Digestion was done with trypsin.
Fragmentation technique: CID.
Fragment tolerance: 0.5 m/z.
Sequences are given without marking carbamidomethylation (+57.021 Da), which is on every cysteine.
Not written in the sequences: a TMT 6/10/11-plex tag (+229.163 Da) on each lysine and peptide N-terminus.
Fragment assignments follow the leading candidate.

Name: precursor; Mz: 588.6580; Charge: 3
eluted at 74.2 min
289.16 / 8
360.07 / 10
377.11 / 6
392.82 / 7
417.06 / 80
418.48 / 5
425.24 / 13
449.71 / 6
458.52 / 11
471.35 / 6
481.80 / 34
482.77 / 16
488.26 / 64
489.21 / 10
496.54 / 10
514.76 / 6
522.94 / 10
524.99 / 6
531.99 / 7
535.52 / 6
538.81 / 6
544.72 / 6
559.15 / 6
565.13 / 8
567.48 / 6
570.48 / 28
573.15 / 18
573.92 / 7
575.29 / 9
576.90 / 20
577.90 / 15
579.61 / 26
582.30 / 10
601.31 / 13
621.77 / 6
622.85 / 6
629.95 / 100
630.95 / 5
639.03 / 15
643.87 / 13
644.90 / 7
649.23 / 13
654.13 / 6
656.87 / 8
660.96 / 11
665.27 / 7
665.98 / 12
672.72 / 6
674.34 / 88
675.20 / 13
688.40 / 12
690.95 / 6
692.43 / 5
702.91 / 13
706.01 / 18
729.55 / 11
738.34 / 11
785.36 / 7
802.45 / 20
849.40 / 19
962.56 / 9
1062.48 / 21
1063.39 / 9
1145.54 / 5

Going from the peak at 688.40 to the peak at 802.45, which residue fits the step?
The gap amounts to 114.05; the matching residue is asparagine (N) at residue mass 114.04.

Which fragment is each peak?
289.16: y2 | 360.07: y3 | 392.82: y8-H2O²⁺ | 417.06: y4 | 458.52: y9²⁺ | 481.80: b7²⁺ | 488.26: y5 | 489.21: y5 iso1 | 514.76: y10²⁺ | 538.81: b8²⁺ | 582.30: b9²⁺ | 601.31: y6 | 622.85: y12-H2O²⁺ | 629.95: b10-H2O²⁺ | 639.03: b10²⁺ | 649.23: b4 | 674.34: b11²⁺ | 688.40: y7 | 702.91: b12²⁺ | 729.55: b13-H2O²⁺ | 738.34: b13²⁺ | 785.36: y8-NH3 | 802.45: y8 | 849.40: b6 | 962.56: b7 | 1145.54: b9-H2O

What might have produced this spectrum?
- SQGFSLLNSLAGANR 0.99

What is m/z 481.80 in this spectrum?
mz=481.80; ion=b7²⁺; description=the first 7 residues (SQGFSLL), charge 2+

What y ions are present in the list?
y2, y3, y4, y5, y6, y7, y8, y9 and y10.